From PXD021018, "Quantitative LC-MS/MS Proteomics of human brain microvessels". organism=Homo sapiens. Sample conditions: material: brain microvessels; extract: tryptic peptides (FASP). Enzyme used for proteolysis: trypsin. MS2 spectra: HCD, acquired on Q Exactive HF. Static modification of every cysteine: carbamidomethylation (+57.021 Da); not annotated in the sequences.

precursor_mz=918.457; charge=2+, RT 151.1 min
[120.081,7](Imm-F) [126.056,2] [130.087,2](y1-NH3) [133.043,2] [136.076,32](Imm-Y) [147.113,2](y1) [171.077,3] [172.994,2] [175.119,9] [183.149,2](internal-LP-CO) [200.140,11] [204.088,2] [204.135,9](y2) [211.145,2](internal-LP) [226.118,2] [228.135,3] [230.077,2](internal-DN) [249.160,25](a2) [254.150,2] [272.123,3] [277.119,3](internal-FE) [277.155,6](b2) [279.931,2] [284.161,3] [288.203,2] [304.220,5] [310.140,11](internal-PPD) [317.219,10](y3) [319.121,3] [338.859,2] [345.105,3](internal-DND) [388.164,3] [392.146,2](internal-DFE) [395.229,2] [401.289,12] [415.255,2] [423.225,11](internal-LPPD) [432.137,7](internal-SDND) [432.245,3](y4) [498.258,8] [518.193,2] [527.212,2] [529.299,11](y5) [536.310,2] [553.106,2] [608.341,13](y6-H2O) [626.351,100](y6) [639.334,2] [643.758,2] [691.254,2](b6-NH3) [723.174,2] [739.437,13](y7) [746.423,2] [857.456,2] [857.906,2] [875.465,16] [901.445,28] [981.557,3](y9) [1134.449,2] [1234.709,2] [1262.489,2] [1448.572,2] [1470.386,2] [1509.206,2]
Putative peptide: YLSDNDFEILPPDIGK - 99%
Modified residues: none
Backbone bonds with an ion: 9 of 15
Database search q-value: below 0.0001
Taxon: Homo sapiens
Measured neutral mass: 1834.899 Da
Termini: one end was not made by the enzyme